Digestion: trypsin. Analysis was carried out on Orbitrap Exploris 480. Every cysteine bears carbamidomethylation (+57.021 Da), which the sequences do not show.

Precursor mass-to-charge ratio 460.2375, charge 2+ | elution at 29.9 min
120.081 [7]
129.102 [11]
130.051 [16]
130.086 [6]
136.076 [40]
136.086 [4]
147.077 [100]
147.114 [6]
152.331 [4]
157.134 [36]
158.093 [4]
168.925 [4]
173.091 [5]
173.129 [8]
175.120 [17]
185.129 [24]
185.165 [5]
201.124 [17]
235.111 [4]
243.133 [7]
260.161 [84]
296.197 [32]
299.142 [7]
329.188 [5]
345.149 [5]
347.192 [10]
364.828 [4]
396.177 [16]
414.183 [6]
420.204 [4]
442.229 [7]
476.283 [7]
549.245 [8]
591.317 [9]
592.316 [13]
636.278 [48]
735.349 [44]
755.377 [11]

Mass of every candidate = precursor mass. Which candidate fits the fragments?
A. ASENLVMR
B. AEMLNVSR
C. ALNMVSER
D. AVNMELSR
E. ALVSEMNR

Choose E, ALVSEMNR. Totals of matched b and y ions: 1 for A, 1 for B, 3 for C, 1 for D and 6 for E.

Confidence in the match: near certain
Identified fragments: a2 (157.13), y1-17 (158.09), y1 (175.12), b2 (185.13), y3 (420.20), y4 (549.25), y5 (636.28), y6 (735.35)